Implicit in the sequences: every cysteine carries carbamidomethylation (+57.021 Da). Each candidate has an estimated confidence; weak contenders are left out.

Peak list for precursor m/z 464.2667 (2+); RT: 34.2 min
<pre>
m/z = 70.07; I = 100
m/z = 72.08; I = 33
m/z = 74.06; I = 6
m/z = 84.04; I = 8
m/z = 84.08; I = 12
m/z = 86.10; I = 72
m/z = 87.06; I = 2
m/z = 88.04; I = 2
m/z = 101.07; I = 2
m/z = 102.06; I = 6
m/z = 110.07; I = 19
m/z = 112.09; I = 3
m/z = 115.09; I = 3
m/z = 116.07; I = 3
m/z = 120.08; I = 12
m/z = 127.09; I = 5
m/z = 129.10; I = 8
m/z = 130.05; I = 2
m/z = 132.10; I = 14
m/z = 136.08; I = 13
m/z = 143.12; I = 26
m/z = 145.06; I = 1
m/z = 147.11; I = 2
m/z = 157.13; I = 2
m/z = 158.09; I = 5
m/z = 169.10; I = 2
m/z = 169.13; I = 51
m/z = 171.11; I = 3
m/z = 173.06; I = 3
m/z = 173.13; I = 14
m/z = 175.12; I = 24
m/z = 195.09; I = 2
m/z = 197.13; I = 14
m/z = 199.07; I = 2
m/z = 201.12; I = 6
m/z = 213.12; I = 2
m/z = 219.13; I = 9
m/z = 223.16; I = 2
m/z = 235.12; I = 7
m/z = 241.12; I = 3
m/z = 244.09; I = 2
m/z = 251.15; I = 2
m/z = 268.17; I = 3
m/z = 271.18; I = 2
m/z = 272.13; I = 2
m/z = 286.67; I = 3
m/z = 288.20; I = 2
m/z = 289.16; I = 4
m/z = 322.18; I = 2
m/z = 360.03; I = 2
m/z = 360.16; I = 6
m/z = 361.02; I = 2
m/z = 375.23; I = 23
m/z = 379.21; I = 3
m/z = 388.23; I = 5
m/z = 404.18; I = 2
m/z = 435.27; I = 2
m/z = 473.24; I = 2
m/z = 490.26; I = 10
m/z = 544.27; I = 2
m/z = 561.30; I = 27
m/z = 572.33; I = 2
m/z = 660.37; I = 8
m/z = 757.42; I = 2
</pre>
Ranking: {"GLPVAN(deam)SLR": 0.99}
Mods: deamidation on N6
Chemical formula: C40H70N12O13
Backbone bonds with an ion: 7 of 8
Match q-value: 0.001
Protein: Complement C4-A (C4A, A0ABM5BYE7)
Location: 551-559
Neutral mass: 926.519 Da
Fragment annotation: 70.07 immonium P, 86.10 immonium L/I, 169.13 PV-CO internal, 72.08 immonium V, 561.30 y_5, 143.12 a_2, 175.12 y_1, 375.23 y_3, 173.13 SL-CO internal, 197.13 PV internal, 490.26 y_4, 660.37 y_6, 201.12 SL internal, 158.09 y_1-NH3, 112.09 immonium R-NH3, 268.17 b_3, 171.11 b_2, 379.21 y_7 2+, 473.24 y_4-NH3, 271.18 y_2-NH3, 757.42 y_7, 288.20 y_2, 544.27 y_5-NH3

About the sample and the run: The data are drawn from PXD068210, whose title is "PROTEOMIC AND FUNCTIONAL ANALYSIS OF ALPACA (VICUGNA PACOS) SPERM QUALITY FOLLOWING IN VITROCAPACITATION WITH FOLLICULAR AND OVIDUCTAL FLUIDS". organism=Vicugna pacos. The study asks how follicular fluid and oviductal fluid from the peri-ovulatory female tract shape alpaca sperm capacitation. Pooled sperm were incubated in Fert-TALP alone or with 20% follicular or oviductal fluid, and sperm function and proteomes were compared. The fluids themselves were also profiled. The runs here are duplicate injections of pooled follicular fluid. Experimental condition: material: follicular fluid; time: preovulatory (7-9 mm follicles). Protease for the digest: trypsin. Precursors were fragmented using HCD; instrument: Q Exactive.